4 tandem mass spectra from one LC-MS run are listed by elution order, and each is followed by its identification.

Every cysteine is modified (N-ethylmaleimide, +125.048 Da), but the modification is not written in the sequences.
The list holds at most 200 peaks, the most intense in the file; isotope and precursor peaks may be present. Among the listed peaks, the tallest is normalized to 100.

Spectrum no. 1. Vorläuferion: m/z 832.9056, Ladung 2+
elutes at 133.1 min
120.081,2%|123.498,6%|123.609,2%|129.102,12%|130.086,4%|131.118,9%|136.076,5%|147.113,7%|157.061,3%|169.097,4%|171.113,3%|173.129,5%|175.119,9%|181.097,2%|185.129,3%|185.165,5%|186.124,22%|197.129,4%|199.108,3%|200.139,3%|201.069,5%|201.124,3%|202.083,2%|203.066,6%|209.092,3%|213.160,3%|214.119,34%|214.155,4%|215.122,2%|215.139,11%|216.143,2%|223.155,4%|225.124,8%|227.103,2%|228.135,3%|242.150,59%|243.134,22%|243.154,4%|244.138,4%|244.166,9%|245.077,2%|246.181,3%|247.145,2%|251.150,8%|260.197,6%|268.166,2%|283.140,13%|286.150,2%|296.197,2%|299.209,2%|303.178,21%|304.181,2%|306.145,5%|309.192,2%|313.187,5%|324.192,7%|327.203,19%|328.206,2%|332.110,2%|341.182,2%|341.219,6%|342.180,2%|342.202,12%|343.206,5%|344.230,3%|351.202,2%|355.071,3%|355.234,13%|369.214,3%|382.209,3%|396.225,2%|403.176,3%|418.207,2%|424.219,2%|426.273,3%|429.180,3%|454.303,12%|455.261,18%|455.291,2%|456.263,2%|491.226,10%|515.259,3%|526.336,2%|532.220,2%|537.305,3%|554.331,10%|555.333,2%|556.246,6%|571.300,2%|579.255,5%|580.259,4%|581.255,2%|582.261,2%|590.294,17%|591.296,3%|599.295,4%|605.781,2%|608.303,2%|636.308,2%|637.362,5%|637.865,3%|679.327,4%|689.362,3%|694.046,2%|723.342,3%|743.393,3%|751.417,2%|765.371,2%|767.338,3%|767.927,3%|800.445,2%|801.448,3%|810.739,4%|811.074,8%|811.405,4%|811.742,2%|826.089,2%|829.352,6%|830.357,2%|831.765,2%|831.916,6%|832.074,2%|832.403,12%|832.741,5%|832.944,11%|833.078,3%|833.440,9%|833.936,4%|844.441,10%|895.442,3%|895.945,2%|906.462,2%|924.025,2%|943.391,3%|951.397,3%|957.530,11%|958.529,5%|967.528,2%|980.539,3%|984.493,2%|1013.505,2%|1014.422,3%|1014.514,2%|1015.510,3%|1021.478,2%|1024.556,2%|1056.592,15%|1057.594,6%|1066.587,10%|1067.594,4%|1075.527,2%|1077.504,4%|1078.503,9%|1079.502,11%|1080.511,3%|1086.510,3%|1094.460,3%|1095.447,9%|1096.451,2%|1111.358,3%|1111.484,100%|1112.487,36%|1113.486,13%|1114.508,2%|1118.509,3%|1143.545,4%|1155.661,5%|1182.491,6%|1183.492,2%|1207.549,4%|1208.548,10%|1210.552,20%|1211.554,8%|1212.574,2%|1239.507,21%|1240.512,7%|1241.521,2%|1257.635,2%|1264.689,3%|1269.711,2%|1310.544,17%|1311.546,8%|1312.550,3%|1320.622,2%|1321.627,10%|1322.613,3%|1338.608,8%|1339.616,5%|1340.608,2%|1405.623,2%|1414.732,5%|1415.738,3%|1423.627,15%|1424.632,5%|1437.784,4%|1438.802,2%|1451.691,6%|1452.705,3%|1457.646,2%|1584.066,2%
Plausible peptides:
#1 NVLQVPANPEAECR (prob. 0.99)
Mods: only the fixed ones | Elemental formula: C70H113N21O24S
Peaks accounted for:
ion	m/z
y1	175.119
a2	186.124
b2	214.119
b2+i	215.122
int. VPA	268.166
int. PAN	283.140
a3	299.209
b3-18	309.192
b3	327.203
b3+i	328.206
int. VLQ	341.219
int. VPAN	382.209
int. QVPA	396.225
y2	403.176
b4	455.261
b4+i	456.263
a5	526.336
y3	532.220
b5-17	537.305
b5	554.331
b5+i	555.333
y9(2+)	556.246
y10(2+)	605.781
y6	829.352
y6+i	830.357
y7	943.391
y8	1014.422
y9-17	1094.460
y9	1111.484
y9+i	1112.487
y9+2i	1113.486
y10	1210.552
y10+i	1211.554
y11	1338.608
y11+i	1339.616
y11+2i	1340.608
y12	1451.691
y12+i	1452.705

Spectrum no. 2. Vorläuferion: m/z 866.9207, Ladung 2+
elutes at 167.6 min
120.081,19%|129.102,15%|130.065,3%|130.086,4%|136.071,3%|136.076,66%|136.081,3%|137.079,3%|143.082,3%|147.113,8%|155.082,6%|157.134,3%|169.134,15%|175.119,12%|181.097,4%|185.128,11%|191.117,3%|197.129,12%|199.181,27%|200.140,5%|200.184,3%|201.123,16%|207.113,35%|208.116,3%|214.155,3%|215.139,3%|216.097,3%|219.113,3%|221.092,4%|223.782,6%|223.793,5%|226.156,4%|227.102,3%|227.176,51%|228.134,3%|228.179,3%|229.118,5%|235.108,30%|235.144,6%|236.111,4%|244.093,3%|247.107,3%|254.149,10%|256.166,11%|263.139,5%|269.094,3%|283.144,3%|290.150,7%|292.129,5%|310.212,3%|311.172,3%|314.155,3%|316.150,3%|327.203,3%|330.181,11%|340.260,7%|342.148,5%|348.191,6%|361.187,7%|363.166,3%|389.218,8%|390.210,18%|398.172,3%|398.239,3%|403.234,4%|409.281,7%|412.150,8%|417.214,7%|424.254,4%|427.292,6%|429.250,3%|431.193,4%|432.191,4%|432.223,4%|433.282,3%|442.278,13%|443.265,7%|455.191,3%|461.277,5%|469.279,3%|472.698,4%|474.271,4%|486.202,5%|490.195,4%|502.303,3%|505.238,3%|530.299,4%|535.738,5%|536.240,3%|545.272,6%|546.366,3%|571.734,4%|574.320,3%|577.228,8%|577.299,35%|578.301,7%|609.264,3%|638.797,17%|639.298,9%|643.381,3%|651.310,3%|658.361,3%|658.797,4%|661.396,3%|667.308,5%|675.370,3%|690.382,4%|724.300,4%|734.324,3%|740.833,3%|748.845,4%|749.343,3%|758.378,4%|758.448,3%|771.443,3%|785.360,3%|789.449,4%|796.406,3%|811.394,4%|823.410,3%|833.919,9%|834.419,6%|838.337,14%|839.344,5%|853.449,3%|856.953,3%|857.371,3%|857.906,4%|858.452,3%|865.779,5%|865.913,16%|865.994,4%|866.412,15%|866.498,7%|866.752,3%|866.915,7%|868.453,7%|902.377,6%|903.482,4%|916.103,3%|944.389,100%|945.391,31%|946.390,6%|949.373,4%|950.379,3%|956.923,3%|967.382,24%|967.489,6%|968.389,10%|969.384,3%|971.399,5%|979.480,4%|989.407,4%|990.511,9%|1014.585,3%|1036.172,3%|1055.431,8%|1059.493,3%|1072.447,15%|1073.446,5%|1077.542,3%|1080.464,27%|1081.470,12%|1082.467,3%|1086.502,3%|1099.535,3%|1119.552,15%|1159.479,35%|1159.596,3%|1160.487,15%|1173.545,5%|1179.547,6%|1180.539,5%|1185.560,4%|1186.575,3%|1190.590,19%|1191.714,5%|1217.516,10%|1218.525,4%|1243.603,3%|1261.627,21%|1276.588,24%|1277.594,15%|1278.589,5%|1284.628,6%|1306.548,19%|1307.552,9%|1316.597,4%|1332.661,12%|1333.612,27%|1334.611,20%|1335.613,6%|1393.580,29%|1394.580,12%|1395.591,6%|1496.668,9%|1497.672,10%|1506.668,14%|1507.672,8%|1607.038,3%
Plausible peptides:
#1 LLLSFSQPCNDGTGR (prob. 0.99)
Mods: only the fixed ones | Elemental formula: C74H117N21O25S
Peaks accounted for:
ion	m/z
immonium F	120.081
y1	175.119
a2	199.181
a2+i	200.184
int. GTG	216.097
b2	227.176
b2+i	228.179
int. LSF-18	330.181
b3	340.260
int. LSF	348.191
int. FSQ	363.166
y4	390.210
b4-18	409.281
b4	427.292
int. LLSF	461.277
y8(2+)	472.698
y5	505.238
y10-17(2+)	571.734
b6-18	643.381
b6	661.396
b7-18	771.443
b7	789.449
precursor(2+)	866.915
y8	944.389
y8+i	945.391
y8+2i	946.390
y9-17	1055.431
y9	1072.447
y9+i	1073.446
y10	1159.479
y10+i	1160.487
y11	1306.548
y11+i	1307.552
y12	1393.580
y12+i	1394.580
y12+2i	1395.591
y13	1506.668
y13+i	1507.672
Probable co-eluting peptide: AYYGPVIENFSCDK (2+), giving y1 147.113, b2 235.108, b3 398.172, b4 455.191, y3 490.195, y4 577.228, b6 651.310, y5 724.300, y6 838.337, y7 967.382, y8 1080.464, y10 1276.588, y11 1333.612, y12 1496.668

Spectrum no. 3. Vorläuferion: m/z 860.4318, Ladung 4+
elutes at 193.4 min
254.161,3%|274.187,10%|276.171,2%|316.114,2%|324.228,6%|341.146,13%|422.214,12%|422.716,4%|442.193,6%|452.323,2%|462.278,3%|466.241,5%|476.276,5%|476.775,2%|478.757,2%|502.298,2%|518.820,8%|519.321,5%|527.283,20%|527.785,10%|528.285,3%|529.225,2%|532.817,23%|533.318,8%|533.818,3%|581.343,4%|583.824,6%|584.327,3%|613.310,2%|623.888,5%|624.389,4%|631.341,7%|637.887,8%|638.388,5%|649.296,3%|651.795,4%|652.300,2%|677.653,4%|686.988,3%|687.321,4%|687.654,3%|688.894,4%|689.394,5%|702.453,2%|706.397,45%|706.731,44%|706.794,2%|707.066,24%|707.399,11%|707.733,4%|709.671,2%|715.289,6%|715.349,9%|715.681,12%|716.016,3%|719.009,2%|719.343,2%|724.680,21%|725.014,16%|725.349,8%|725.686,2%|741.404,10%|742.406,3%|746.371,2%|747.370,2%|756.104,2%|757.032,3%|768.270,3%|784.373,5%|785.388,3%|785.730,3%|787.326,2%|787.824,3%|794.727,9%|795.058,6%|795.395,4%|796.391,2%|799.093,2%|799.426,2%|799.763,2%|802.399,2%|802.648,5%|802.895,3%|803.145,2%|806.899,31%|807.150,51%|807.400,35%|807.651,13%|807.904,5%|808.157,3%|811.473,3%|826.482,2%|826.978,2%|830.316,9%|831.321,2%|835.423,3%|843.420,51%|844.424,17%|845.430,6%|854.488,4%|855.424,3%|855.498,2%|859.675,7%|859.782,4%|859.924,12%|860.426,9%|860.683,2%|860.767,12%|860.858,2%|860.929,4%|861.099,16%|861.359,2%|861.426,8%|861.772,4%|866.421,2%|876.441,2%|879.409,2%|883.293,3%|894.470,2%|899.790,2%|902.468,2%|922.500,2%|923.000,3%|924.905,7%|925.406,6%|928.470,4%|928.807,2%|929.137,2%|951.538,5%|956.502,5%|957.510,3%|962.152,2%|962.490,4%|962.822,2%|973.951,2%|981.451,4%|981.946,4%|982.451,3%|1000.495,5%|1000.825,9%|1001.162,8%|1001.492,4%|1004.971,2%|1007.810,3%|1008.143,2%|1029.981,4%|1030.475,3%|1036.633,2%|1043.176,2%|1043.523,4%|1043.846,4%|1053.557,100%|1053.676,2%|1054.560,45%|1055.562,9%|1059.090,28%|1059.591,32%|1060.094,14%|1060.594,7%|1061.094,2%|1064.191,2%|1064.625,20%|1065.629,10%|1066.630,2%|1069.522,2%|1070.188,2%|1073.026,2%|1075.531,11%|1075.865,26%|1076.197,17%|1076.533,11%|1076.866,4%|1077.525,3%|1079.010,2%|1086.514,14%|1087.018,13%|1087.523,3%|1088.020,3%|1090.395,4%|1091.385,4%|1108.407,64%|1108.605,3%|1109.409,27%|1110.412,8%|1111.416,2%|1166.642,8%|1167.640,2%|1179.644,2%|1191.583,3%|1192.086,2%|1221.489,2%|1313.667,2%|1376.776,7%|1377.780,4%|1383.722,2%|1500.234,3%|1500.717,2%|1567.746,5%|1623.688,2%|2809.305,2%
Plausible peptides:
#1 TLPQDTSADDYDPRPDFKPIIPLPDEVEVR (prob. 0.99)
Mods: none | Elemental formula: C153H236N38O52
Peaks accounted for:
ion	m/z
y2	274.187
int. PII	324.228
int. PQD	341.146
y7(2+)	422.214
y7(2+)+i	422.716
int. PQDT	442.193
int. KPII	452.323
int. DPRP	466.241
y8(2+)	478.757
y4	502.298
y9(2+)	527.283
y9(2+)+i	527.785
y9(2+)+2i	528.285
int. PQDTS	529.225
y10(2+)	583.824
y10(2+)+i	584.327
int. PRPDF	613.310
y5	631.341
y12(2+)	688.894
y12(2+)+i	689.394
y18(3+)	706.397
y18(3+)+i	706.731
y18(3+)+2i	707.066
y18(3+)+3i	707.399
int. PRPDFK	741.404
int. PRPDFK+i	742.406
y6	746.371
y6+i	747.370
y20(3+)	799.093
y20(3+)+i	799.426
y20(3+)+2i	799.763
y28(4+)	806.899
y28(4+)+i	807.150
y28(4+)+2i	807.400
y28(4+)+3i	807.651
y14(2+)	826.482
y14(2+)+i	826.978
y7	843.420
y7+i	844.424
y7+2i	845.430
precursor(4+)	860.426
precursor(4+)+i	860.683
precursor(4+)+2i	860.929
y24(3+)	928.470
y24(3+)+i	928.807
y24(3+)+2i	929.137
y8	956.502
y8+i	957.510
y25(3+)	962.152
y25(3+)+i	962.490
y25(3+)+2i	962.822
y26(3+)	1000.495
y26(3+)+i	1000.825
y26(3+)+2i	1001.162
y26(3+)+3i	1001.492
y27(3+)	1043.176
y9	1053.557
y9+i	1054.560
y9+2i	1055.562
y18(2+)	1059.090
y18(2+)+i	1059.591
y18(2+)+2i	1060.094
y18(2+)+3i	1060.594
y28(3+)	1075.531
y28(3+)+i	1075.865
y28(3+)+2i	1076.197
y28(3+)+3i	1076.533
y10	1166.642
y10+i	1167.640
y12	1376.776
y12+i	1377.780
y26(2+)	1500.234

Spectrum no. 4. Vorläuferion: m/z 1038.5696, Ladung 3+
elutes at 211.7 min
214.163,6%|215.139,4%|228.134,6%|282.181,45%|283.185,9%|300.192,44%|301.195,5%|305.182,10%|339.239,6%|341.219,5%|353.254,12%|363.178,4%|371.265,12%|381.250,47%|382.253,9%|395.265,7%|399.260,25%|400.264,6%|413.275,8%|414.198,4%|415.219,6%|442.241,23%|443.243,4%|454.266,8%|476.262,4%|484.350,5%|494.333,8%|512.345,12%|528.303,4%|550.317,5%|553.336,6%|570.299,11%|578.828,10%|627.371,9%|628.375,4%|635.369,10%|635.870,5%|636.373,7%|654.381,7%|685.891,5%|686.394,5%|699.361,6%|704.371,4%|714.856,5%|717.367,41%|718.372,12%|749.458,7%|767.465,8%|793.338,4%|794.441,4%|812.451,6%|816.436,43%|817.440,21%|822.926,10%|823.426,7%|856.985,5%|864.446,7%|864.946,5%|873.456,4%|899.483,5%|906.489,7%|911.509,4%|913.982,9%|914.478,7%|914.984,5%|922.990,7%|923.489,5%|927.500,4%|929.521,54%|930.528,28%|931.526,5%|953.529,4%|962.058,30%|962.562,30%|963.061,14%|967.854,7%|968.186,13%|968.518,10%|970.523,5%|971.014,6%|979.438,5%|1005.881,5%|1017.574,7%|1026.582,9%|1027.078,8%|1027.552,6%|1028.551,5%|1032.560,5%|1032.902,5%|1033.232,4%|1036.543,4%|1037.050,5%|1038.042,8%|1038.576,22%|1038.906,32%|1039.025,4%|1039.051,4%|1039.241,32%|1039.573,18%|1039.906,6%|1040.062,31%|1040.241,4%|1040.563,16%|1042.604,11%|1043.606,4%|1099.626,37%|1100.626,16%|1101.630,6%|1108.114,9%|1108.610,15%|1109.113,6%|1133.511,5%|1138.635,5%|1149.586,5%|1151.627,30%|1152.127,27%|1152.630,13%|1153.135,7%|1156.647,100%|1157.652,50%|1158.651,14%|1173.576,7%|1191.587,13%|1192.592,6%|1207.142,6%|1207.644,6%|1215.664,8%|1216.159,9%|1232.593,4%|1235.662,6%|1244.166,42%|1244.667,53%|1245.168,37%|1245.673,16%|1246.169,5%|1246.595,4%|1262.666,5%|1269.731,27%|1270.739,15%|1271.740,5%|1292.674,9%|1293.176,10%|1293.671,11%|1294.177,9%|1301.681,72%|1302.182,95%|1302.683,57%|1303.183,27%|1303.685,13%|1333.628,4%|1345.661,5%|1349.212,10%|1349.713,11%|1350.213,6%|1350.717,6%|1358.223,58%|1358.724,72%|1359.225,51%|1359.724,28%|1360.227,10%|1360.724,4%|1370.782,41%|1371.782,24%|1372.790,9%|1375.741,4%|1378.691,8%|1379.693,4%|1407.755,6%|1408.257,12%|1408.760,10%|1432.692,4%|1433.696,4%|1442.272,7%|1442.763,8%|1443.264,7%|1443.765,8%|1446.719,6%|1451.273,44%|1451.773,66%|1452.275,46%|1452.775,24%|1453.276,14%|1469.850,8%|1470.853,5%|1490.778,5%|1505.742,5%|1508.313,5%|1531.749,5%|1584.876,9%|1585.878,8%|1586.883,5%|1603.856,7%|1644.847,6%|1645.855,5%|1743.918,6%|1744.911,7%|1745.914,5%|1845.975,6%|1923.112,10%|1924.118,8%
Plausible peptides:
#1 VLSVIDGQSYEPLKDVTIGGIIVFQHTGK (prob. 0.99)
Mods: none | Elemental formula: C142H229N35O43
Peaks accounted for:
ion	m/z
int. TI	215.139
int. IGG	228.134
b3-18	282.181
b3-18+i	283.185
b3	300.192
b3+i	301.195
y3	305.182
int. PLK	339.239
int. IGGI	341.219
a4	371.265
b4-18	381.250
b4-18+i	382.253
b4	399.260
b4+i	400.264
int. LSVI	413.275
int. IDGQ	414.198
int. SVID	415.219
y4	442.241
y4+i	443.243
int. PLKD	454.266
a5	484.350
b5-18	494.333
b5	512.345
y10(2+)	550.317
int. PLKDV	553.336
y5	570.299
y11(2+)	578.828
b6	627.371
b6+i	628.375
y12(2+)	635.369
y12(2+)+i	635.870
y12(2+)+2i	636.373
int. PLKDVT	654.381
y13(2+)	685.891
y13(2+)+i	686.394
y6-18	699.361
y6	717.367
y6+i	718.372
b8-18	794.441
b8	812.451
y7	816.436
y7+i	817.440
b15(2+)	822.926
b15(2+)+i	823.426
y16(2+)	856.985
b9	899.483
y8-18	911.509
b17-18(2+)	913.982
b17-18(2+)+i	914.478
b17-18(2+)+2i	914.984
b17(2+)	922.990
b17(2+)+i	923.489
y8	929.521
y8+i	930.528
y8+2i	931.526
y18(2+)	962.058
y18(2+)+i	962.562
y18(2+)+2i	963.061
y27(3+)	967.854
y27(3+)+i	968.186
y27(3+)+2i	968.518
b18-18(2+)	970.523
y19-18(2+)	1017.574
y19(2+)	1026.582
y19(2+)+i	1027.078
b20-18(2+)	1027.552
precursor-18(3+)	1032.560
precursor-18(3+)+i	1032.902
precursor-18(3+)+2i	1033.232
b20(2+)	1036.543
b20(2+)+i	1037.050
y9	1042.604
y9+i	1043.606
y10	1099.626
y10+i	1100.626
y10+2i	1101.630
y20(2+)	1108.114
y20(2+)+i	1108.610
y20(2+)+2i	1109.113
y11-18	1138.635
y21(2+)	1151.627
y21(2+)+i	1152.127
y21(2+)+2i	1152.630
y21(2+)+3i	1153.135
y11	1156.647
y11+i	1157.652
y11+2i	1158.651
b11-18	1173.576
b11	1191.587
b11+i	1192.592
y22-17(2+)	1207.142
y22-17(2+)+i	1207.644
y22(2+)	1215.664
y22(2+)+i	1216.159
y23-17(2+)	1235.662
y23(2+)	1244.166
y23(2+)+i	1244.667
y23(2+)+2i	1245.168
y23(2+)+3i	1245.673
y12	1269.731
y12+i	1270.739
y12+2i	1271.740
y24-18(2+)	1292.674
y24-18(2+)+i	1293.176
y24-18(2+)+2i	1293.671
y24-18(2+)+3i	1294.177
y24(2+)	1301.681
y24(2+)+i	1302.182
y24(2+)+2i	1302.683
y24(2+)+3i	1303.183
y25-18(2+)	1349.212
y25-18(2+)+i	1349.713
y25-18(2+)+2i	1350.213
y25-18(2+)+3i	1350.717
y25(2+)	1358.223
y25(2+)+i	1358.724
y25(2+)+2i	1359.225
y25(2+)+3i	1359.724
y13	1370.782
y13+i	1371.782
y13+2i	1372.790
y26(2+)	1407.755
y26(2+)+i	1408.257
y26(2+)+2i	1408.760
y27-18(2+)	1442.272
y27-18(2+)+i	1442.763
y27-18(2+)+2i	1443.264
y27-18(2+)+3i	1443.765
y27(2+)	1451.273
y27(2+)+i	1451.773
y27(2+)+2i	1452.275
y27(2+)+3i	1452.775
y14	1469.850
y14+i	1470.853
y15	1584.876
y15+i	1585.878
y15+2i	1586.883
b15	1644.847
b15+i	1645.855
b16	1743.918
b16+i	1744.911
b16+2i	1745.914
y18	1923.112
y18+i	1924.118

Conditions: Sampled organism(s): Drosophila melanogaster. Protein cleavage by trypsin. MS/MS on Q Exactive Plus, fragmentation by HCD.